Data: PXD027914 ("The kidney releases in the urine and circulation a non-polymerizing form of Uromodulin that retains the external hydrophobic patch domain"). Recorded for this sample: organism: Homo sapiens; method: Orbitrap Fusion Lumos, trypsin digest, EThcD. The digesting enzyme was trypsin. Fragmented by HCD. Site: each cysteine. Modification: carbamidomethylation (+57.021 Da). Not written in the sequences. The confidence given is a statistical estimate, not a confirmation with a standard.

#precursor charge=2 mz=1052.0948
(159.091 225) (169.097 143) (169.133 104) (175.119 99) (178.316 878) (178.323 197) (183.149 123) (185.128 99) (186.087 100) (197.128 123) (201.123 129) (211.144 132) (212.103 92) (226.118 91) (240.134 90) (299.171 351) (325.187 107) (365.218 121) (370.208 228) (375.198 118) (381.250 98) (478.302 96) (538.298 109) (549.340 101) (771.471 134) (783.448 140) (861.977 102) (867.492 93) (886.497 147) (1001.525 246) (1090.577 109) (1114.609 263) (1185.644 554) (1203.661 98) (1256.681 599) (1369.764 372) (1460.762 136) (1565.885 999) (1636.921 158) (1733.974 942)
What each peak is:
- y_1 +R, 175.119
- y_3 +AE, 375.198
- y_7, 771.471
- y_8 +D, 886.497
- y_9 +D, 1001.525
- y_10 +L, 1114.609
- y_11 +A, 1185.644
- y_12 +A, 1256.681
- y_13 +L, 1369.764
- y_15 +PV, 1565.885
- y_15^2, 783.448
- y_16 +A, 1636.921
- y_17 +P, 1733.974
- y_17^2, 867.492
- b_2 +LA, 185.128
- b_3 +N, 299.171
- b_4 +A, 370.208
- b_6 +PA, 538.298
- internal AP, 169.097
- internal PV-28, 169.133
- internal AN, 186.087
- internal PV, 197.128
- internal APA, 240.134
- internal PAPV, 365.218
- internal APVL, 381.250
- internal PAPVL, 478.302
- internal PAPVLA, 549.340
Ranking: {"LANAPAPVLAALDDVLAIAER": "high"}
Modified residues: none
Molecular formula: C94H159N25O29
Mass error: +0.7 ppm
Explained intensity: 73%
Cleavages seen: 14 of 20
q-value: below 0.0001
Measured neutral mass: 2102.175 Da
Order not shown by the fragments: L1-A2, P7-V8, V15-I18, A19-E20